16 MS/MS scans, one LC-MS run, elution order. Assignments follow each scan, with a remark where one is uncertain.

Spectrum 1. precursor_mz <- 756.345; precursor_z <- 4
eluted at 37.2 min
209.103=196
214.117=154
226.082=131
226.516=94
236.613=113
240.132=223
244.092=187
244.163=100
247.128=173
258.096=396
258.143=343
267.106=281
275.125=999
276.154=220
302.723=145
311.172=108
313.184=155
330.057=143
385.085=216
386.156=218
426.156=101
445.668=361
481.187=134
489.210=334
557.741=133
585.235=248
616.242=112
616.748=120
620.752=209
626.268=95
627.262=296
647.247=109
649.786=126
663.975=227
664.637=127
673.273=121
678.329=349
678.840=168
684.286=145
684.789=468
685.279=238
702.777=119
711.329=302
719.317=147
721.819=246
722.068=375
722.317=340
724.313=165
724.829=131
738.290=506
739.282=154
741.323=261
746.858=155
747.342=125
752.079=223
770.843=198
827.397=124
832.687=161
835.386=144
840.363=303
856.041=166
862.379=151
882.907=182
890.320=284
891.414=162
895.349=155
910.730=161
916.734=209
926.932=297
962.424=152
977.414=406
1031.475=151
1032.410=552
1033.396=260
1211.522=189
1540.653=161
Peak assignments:
276.154	y2
711.329	y6
840.363	y7
977.414	y8
489.210	y8++
557.741	y9++
1211.522	y10
649.786	y11++
770.843	y13++
827.397	y14++
891.414	y15++
926.932	y16++
663.975	y17+++
835.386	y23+++
721.819	y26++++
275.125	b2
647.247	b5
890.320	b8
445.668	b8++
481.187	b9++
1032.410	b10
585.235	b11++
620.752	b12++
684.789	b13++
741.323	b14++
862.379	b16++
832.687	b23+++
258.143	y2-H2O
882.907	y15-NH3++
386.156	b3-H2O
247.128	a2
209.103	internal AH
226.082	internal EN-H2O
244.092	internal EN
267.106	internal HE
313.184	internal AQI
722.068	y26++++ isotope
722.317	y26++++ 2nd isotope
Sequence: HHENEAGDAAHAQIIESPHHENASYEK isolated at M+1, confident

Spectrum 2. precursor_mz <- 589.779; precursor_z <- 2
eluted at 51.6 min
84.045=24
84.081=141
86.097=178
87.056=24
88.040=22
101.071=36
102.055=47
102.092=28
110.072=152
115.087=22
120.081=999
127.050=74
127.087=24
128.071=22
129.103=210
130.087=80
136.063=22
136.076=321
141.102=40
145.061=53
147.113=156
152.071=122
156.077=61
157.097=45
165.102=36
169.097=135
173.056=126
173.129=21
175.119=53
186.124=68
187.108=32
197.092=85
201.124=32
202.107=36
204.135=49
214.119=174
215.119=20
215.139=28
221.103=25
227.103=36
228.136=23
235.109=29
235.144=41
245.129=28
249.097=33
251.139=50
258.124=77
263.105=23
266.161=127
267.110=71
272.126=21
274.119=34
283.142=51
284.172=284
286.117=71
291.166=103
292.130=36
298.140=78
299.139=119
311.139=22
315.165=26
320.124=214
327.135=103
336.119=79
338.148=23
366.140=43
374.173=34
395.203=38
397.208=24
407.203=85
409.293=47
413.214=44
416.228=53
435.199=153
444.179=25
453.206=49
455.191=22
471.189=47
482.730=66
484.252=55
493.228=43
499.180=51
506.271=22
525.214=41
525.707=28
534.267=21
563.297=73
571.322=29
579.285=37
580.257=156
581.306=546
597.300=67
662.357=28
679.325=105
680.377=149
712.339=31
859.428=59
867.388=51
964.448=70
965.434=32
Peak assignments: none made
Sequence: no reliable match

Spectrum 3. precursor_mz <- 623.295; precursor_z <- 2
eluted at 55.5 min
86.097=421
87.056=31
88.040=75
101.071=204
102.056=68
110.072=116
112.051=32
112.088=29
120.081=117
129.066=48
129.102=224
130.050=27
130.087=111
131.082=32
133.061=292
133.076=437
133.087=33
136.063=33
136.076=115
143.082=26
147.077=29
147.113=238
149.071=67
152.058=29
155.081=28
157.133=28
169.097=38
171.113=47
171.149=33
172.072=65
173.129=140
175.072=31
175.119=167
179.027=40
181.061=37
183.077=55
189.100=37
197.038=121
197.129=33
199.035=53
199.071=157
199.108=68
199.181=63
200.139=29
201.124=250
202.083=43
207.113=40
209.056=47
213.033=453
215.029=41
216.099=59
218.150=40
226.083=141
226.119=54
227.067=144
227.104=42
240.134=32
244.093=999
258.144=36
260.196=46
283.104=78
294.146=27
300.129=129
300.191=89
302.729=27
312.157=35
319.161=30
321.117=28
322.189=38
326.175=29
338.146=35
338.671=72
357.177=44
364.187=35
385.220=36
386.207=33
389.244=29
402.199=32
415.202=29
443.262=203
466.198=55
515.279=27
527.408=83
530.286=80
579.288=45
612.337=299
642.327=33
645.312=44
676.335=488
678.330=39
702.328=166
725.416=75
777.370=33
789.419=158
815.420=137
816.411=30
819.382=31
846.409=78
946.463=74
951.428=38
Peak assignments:
175.119	y1
322.189	y2
530.286	y4
645.312	y5
702.328	y6
815.420	y7
946.463	y8
172.072	b2
300.129	b3
283.104	b3-NH3
86.097	imm L/I
87.056	imm N
101.071	imm Q
110.072	imm H
112.088	imm R-NH3
120.081	imm F
Sequence: GNQMLGN[Deamidated]AHFR, probable

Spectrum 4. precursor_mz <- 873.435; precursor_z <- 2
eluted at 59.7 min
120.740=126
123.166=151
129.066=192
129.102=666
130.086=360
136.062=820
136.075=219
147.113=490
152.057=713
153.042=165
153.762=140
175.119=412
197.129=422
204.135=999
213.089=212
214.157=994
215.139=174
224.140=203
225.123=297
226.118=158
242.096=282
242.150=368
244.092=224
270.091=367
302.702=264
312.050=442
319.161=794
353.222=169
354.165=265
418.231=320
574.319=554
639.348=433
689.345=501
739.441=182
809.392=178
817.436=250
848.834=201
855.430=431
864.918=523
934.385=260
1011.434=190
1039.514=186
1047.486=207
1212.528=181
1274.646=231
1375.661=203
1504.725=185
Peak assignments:
147.113	y1
204.135	y2
319.161	y3
418.231	y4
574.319	y6
689.345	y7
817.436	y8
1047.486	y10
1274.646	y12
1375.661	y13
1504.725	y14
809.392	y15++
242.150	b2
129.102	y1-H2O
130.086	y1-NH3
224.140	b2-H2O
225.123	b2-NH3
354.165	b3-NH3
1039.514	b9-H2O
1212.528	b11-NH3
214.157	a2
864.918	p-NH3++
Sequence: QIETNLDDKN[Deamidated]GVVDGK, confident

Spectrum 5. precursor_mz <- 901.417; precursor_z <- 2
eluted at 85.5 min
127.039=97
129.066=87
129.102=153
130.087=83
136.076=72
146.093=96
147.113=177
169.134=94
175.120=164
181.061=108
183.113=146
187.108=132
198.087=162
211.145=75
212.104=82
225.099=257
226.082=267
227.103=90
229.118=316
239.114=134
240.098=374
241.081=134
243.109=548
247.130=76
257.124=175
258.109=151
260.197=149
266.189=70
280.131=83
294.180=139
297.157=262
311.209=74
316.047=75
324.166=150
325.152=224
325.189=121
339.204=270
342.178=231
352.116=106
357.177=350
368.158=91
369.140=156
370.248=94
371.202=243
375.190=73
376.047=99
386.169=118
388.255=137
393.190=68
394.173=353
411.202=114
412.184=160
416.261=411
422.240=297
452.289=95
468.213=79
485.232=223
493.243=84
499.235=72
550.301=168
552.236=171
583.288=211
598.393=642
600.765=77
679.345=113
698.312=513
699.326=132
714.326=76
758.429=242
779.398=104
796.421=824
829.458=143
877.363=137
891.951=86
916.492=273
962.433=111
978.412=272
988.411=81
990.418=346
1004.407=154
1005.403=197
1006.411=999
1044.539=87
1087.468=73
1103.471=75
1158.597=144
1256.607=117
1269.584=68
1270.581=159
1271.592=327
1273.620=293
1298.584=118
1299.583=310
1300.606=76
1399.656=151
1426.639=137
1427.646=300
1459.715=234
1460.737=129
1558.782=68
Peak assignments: none made
Sequence: unassigned

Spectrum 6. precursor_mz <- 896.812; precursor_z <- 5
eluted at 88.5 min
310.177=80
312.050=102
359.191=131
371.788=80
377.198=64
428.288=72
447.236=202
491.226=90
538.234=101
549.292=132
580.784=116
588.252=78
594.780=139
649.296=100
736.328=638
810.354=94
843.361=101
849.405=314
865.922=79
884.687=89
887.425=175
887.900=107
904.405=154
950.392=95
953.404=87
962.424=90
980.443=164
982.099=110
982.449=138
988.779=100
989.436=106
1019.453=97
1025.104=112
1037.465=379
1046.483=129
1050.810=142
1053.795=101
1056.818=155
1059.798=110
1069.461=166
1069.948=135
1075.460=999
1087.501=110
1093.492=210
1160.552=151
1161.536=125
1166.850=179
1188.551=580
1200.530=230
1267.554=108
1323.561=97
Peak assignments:
310.177	y2
447.236	y3
649.296	y5
736.328	y6
849.405	y7
980.443	y8
1037.465	y9
1200.530	y10
887.900	y15++
1069.461	y18++
1323.561	y23++
1059.798	y28+++
904.405	b8
1075.460	b10
538.234	b10++
1188.551	b11
594.780	b11++
1050.810	b29+++
1093.492	b30+++
1166.850	b32+++
962.424	y8-H2O
1019.453	y9-H2O
1160.552	a11
Sequence: TTTVRDDDGNIISQSQTISHGNPHETDTEQYGMISSDHYK isolated at M+2, probable

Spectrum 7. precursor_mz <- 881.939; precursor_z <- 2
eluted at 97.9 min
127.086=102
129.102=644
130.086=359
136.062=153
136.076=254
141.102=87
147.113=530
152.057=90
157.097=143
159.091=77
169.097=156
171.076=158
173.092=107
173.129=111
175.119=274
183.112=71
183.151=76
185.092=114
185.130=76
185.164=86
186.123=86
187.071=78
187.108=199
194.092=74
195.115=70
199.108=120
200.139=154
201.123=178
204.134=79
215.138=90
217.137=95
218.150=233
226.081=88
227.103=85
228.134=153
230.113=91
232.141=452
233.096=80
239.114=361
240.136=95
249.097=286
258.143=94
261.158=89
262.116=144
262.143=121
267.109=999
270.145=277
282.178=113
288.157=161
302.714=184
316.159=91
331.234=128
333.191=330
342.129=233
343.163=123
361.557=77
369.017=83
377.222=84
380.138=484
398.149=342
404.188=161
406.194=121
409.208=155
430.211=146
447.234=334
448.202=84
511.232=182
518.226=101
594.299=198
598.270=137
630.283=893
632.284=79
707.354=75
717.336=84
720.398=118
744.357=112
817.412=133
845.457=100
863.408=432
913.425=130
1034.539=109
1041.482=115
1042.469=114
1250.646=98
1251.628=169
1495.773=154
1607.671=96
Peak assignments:
147.113	y1
218.150	y2
331.234	y3
720.398	y6
1250.646	y11
267.109	b2
398.149	b3
511.232	b4
598.270	b5
913.425	b8
1041.482	b9
129.102	y1-H2O
130.086	y1-NH3
200.139	y2-H2O
201.123	y2-NH3
249.097	b2-H2O
380.138	b3-H2O
448.202	b8-H2O++
239.114	a2
Sequence: HEMLSESVQFNQLAK isolated at M+2, probable

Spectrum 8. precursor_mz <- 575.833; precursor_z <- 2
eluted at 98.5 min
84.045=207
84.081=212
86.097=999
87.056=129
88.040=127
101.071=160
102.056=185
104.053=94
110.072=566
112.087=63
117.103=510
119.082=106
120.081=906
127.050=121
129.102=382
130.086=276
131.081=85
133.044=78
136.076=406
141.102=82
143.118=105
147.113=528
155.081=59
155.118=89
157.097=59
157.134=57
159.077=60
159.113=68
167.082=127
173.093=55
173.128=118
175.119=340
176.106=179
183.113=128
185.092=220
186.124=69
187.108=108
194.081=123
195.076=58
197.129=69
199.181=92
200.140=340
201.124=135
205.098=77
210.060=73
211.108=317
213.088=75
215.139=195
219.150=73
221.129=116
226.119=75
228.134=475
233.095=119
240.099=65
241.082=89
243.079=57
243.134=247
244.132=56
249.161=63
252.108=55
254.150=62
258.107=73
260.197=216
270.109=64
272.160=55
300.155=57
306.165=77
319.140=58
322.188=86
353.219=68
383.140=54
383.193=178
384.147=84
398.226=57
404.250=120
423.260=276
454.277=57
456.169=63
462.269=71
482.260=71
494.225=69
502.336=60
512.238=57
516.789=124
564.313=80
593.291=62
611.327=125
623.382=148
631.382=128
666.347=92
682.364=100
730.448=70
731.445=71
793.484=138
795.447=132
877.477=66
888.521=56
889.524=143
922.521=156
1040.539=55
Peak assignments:
147.113	y1
260.197	y2
423.260	y3
623.382	y5
793.484	y7
922.521	y8
228.134	b2
129.102	y1-H2O
130.086	y1-NH3
516.789	y9-H2O++
211.108	b2-NH3
200.140	a2
254.150	internal GLT-H2O
272.160	internal GLT
300.155	internal EGL
84.045	imm E-H2O
84.081	imm K-NH3
86.097	imm L/I
101.071	imm Q
102.056	imm E
136.076	imm Y
Sequence: VQEGLTVYLK isolated at M+1, confident

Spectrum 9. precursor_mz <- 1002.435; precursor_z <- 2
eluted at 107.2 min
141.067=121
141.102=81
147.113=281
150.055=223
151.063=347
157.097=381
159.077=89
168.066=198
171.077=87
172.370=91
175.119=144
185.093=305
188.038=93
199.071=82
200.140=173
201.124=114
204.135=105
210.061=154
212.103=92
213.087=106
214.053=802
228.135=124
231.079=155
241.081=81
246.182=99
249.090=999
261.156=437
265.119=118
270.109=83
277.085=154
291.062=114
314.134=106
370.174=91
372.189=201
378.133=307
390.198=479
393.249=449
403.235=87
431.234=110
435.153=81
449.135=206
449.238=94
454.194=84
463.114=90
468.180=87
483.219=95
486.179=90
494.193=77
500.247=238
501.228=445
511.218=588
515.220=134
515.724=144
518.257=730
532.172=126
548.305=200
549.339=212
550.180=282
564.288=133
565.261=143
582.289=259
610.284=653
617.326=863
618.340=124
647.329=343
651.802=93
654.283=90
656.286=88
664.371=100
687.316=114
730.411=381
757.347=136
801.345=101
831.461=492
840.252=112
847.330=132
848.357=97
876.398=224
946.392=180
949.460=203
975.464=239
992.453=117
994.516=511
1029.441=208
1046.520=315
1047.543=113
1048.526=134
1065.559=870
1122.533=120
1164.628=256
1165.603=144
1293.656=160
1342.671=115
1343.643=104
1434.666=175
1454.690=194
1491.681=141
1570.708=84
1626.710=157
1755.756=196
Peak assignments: none made
Sequence: none found

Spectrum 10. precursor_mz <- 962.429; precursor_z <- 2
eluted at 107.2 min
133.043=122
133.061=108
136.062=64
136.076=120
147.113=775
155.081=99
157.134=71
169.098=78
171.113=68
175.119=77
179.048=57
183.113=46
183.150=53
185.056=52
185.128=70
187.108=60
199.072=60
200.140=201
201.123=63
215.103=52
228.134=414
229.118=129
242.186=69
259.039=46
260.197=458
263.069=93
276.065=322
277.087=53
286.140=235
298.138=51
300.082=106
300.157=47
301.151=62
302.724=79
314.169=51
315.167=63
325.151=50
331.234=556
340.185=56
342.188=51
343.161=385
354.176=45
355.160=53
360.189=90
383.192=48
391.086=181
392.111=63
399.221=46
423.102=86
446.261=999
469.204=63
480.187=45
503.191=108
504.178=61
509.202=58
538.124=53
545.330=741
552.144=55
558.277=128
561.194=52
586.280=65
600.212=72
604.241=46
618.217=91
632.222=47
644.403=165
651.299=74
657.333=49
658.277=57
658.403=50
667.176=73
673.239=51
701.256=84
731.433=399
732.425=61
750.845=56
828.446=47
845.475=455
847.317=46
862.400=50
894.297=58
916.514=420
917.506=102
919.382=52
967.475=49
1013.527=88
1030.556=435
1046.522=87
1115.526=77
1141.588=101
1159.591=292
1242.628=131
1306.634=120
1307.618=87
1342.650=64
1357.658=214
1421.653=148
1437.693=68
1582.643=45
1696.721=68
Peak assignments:
147.113	y1
260.197	y2
331.234	y3
446.261	y4
545.330	y5
644.403	y6
731.433	y7
845.475	y8
916.514	y9
1030.556	y10
1159.591	y11
1306.634	y12
1421.653	y13
1696.721	y15
228.134	b3
343.161	b4
503.191	b5
618.217	b6
894.297	b8
242.186	y2-H2O
828.446	y8-NH3
1013.527	y10-NH3
1141.588	y11-H2O
1242.628	y12-CH4SO
1357.658	y13-CH4SO
325.151	b4-H2O
600.212	b6-H2O
701.256	b7-CH4SO
200.140	a3
315.167	a4
157.134	internal AL-CO
169.098	internal SV-H2O
171.113	internal GL
185.128	internal AL
187.108	internal SV
201.123	internal LD-CO
215.103	internal VD
229.118	internal LD
263.069	internal DM[Oxidation]
276.065	internal DC[Carbamidomethyl]
277.087	internal M[Oxidation]E
286.140	internal GLD
300.157	internal DAL
301.151	internal NSV
314.169	internal VVD
392.111	internal DM[Oxidation]E
399.221	internal VDAL
423.102	internal C[Carbamidomethyl]DM[Oxidation]
504.178	internal LDC[Carbamidomethyl]D
538.124	internal DC[Carbamidomethyl]DM[Oxidation]
552.144	internal C[Carbamidomethyl]DM[Oxidation]E
133.043	imm C(cam)
Sequence: GGLDC[Carbamidomethyl]DM[Oxidation]ENANSVVDALK, confident

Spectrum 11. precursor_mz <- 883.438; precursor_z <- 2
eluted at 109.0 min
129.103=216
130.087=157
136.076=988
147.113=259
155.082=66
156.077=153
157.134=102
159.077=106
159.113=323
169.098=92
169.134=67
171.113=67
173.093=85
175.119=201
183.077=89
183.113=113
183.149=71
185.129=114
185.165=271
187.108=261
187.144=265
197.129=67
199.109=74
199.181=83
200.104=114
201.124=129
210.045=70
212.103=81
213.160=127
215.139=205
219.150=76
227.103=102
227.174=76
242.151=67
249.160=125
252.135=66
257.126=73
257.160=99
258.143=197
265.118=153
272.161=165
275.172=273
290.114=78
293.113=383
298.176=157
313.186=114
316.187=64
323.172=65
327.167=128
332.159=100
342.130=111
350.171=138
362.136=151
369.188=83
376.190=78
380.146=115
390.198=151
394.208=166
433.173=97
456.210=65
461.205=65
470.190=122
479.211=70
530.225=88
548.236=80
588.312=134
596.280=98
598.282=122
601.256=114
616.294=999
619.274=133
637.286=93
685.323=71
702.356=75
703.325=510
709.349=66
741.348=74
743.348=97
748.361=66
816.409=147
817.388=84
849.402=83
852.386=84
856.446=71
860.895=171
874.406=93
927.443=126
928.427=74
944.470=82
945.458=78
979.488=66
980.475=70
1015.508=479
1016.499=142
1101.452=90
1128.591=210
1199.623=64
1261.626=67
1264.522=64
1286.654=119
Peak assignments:
147.113	y1
275.172	y2
390.198	y3
616.294	y5
703.325	y6
816.409	y7
944.470	y8
1015.508	y9
1128.591	y10
1199.623	y11
1286.654	y12
187.108	b2
350.171	b3
479.211	b4
637.286	b6
129.103	y1-H2O
130.087	y1-NH3
257.160	y2-H2O
258.143	y2-NH3
598.282	y5-H2O
685.323	y6-H2O
927.443	y8-NH3
169.098	b2-H2O
332.159	b3-H2O
461.205	b4-H2O
548.236	b5-H2O
619.274	b6-H2O
159.113	a2
157.134	internal AI-CO
159.077	internal SA
183.113	internal LS-H2O
185.129	internal AI
199.109	internal PE-CO
200.104	internal AQ
201.124	internal LS
227.103	internal PE
242.151	internal QL
265.118	internal YE-CO
272.161	internal SAI
293.113	internal YE
298.176	internal LSP
313.186	internal IAQ
342.130	internal PED
362.136	internal YES-H2O
380.146	internal YES
470.190	internal PEDQ
136.076	imm Y
Sequence: SVYESAIAQLSPEDQK isolated at M+1, confident

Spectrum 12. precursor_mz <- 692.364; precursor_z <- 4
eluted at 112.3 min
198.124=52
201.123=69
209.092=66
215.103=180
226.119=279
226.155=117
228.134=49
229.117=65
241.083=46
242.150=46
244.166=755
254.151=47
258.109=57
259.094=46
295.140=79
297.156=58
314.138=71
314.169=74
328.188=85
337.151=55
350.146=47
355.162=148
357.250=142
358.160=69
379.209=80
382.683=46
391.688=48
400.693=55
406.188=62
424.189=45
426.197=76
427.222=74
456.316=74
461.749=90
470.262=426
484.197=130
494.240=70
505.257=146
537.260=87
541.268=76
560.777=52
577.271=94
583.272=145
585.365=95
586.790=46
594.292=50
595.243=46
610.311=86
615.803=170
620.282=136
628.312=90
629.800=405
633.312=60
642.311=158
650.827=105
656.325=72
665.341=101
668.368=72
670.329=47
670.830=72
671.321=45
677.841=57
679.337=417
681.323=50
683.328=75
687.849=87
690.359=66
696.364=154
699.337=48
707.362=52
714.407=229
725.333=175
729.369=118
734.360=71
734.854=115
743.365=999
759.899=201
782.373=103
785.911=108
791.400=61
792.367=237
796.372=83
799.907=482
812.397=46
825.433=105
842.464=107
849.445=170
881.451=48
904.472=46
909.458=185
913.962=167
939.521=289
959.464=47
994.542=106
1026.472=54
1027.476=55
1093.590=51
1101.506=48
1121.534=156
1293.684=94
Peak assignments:
244.166	y2
357.250	y3
456.316	y4
585.365	y5
714.407	y6
842.464	y7
939.521	y8
470.262	y8++
725.333	b7
796.372	b8
909.458	b9
1121.534	b11
629.800	b12++
679.337	b13++
743.365	b14++
799.907	b15++
849.445	b16++
913.962	b17++
226.155	y2-H2O
825.433	y7-NH3
461.749	y8-NH3++
670.329	b13-H2O++
670.830	b13-NH3++
734.360	b14-H2O++
734.854	b14-NH3++
791.400	b15-NH3++
687.849	p-NH3++++
198.124	internal PQ-CO
201.123	internal VE-CO
226.119	internal PQ
228.134	internal VQ
229.117	internal VE
241.083	internal EE-H2O
242.150	internal QI
258.109	internal QE
259.094	internal EE
337.151	internal EPQ-H2O
350.146	internal PDH
355.162	internal EPQ
358.160	internal EEV
577.271	internal PDHVQ
583.272	internal PQEEV
690.359	internal PDHVQI
Sequence: GQN[Deamidated]GPRNALPDHVQIVEPQEEVLPK isolated at M+1, possible; GQNGPRN[Deamidated]ALPDHVQIVEPQEEVLPK isolated at M+1, unlikely

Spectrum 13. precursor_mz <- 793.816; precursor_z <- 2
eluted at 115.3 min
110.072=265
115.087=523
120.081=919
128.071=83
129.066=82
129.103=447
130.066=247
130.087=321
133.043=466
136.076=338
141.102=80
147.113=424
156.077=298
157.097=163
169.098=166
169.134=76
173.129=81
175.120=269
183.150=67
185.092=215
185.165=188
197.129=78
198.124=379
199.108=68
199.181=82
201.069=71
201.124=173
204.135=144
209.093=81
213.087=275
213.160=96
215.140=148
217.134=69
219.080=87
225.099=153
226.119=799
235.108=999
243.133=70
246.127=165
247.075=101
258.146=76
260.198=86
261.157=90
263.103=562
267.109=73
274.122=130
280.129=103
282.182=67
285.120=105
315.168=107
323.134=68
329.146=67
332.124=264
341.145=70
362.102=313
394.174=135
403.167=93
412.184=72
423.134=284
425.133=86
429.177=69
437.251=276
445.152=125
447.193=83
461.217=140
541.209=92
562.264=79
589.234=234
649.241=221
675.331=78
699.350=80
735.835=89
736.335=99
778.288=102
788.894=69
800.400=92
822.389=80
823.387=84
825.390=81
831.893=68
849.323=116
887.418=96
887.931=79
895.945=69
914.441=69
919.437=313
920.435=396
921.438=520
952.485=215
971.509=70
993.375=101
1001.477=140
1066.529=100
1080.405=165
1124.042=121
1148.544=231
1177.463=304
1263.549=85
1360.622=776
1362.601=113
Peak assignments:
156.077	y1
285.120	y2
445.152	y3
649.241	y5
778.288	y6
849.323	y7
993.375	y9
1080.405	y10
1177.463	y11
589.234	y11++
263.103	b2
267.109	y2-H2O
235.108	a2
329.146	internal PSGS
110.072	imm H
120.081	imm F
133.043	imm C(cam)
Sequence: DFFPSGSAEGFC[Carbamidomethyl]EH, confident

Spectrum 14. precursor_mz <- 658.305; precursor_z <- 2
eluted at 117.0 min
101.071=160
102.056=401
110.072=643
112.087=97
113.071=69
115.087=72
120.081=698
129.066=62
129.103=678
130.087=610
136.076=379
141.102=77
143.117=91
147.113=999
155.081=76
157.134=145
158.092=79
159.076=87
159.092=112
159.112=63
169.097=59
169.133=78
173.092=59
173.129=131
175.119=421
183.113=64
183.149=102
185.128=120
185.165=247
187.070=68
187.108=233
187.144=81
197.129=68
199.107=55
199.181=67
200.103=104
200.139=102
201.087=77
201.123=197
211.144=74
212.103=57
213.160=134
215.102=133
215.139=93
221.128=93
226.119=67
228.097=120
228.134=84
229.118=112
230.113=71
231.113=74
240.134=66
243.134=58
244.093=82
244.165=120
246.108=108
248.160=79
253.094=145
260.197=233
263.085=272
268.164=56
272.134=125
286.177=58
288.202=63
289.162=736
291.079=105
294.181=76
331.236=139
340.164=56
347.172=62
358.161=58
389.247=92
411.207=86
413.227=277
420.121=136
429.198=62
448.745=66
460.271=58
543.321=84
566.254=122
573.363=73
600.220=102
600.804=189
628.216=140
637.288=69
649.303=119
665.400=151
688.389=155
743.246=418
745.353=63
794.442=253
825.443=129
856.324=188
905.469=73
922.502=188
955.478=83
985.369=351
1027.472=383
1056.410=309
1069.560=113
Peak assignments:
147.113	y1
260.197	y2
331.236	y3
460.271	y4
573.363	y5
688.389	y6
825.443	y7
413.227	y7++
448.745	y8++
291.079	b2
420.121	b3
628.216	b5
743.246	b6
856.324	b7
985.369	b8
1056.410	b9
129.103	y1-H2O
130.087	y1-NH3
263.085	a2
600.220	a5
649.303	p-H2O++
358.161	internal DIE
429.198	internal DIEA
102.056	imm E
110.072	imm H
120.081	imm F
Sequence: C[Pyro-carbamidomethyl]FEAHDIEALK, likely

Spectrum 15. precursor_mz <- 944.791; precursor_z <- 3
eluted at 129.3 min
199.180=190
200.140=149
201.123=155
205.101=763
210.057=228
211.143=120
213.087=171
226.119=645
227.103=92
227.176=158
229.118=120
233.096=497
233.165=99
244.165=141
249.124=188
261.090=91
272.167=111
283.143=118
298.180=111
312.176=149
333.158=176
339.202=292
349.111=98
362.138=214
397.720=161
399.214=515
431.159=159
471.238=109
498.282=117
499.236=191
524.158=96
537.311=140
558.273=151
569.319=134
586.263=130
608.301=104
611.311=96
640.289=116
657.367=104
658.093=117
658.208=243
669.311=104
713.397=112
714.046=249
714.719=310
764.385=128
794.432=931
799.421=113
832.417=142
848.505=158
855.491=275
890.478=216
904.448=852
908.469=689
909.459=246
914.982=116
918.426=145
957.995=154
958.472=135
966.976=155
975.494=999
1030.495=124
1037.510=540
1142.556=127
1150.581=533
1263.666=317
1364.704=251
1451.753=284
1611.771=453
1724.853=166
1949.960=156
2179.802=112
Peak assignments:
312.176	y2
399.214	y3
498.282	y4
569.319	y5
794.432	y7
397.720	y7++
908.469	y8
1037.510	y9
1150.581	y10
1263.666	y11
1364.704	y12
1451.753	y13
1611.771	y14
1724.853	y15
1949.960	y17
975.494	y17++
233.096	b2
362.138	b3
966.976	y17-NH3++
431.159	b4-H2O
205.101	a2
199.180	internal LL-CO
226.119	internal QP
227.176	internal LL
249.124	internal TF
261.090	internal ME
339.202	internal PQL
499.236	internal PQLC[Carbamidomethyl]
586.263	internal PQLC[Carbamidomethyl]S
Sequence: TMESTFGQPQLC[Carbamidomethyl]STLLENPQAVSHR isolated at M+1, confident

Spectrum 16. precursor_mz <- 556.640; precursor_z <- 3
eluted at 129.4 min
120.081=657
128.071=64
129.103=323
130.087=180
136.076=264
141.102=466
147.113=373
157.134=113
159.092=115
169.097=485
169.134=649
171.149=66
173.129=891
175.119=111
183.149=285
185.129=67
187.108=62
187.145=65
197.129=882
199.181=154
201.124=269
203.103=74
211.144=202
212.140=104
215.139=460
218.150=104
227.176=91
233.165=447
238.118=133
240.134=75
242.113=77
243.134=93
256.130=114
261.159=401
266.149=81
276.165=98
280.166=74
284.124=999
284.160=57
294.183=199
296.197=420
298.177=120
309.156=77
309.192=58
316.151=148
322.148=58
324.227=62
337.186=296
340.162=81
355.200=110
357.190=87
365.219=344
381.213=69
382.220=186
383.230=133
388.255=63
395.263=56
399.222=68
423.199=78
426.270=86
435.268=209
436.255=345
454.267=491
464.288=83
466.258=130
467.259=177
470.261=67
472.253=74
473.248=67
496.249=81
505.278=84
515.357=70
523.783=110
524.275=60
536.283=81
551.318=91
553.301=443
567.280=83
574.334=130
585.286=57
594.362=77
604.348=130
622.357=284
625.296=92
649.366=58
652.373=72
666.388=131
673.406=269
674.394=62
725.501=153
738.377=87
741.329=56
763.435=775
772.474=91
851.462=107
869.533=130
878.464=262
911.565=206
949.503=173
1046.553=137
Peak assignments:
147.113	y1
294.183	y2
365.219	y3
553.301	y5
666.388	y6
763.435	y7
382.220	y7++
878.464	y8
949.503	y9
1046.553	y10
523.783	y10++
197.129	b2
296.197	b3
383.230	b4
454.267	b5
551.318	b6
622.357	b7
129.103	y1-H2O
130.087	y1-NH3
649.366	y6-NH3
436.255	b5-H2O
604.348	b7-H2O
169.134	a2
426.270	a5
594.362	a7
238.118	internal SAP-H2O
240.134	internal APA
256.130	internal SAP
266.149	internal PAP
280.166	internal PLS-H2O
284.124	internal PAD
298.177	internal PLS
337.186	internal APAP
355.200	internal VSAP
399.222	internal PLST
470.261	internal PLSTA
120.081	imm F
Sequence: PVVSAPAPADPLSTAFK, confident

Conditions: The study covers Caenorhabditis elegans and Homo sapiens. Protein digestion was performed with trypsin. Measured on Q Exactive HF (HCD).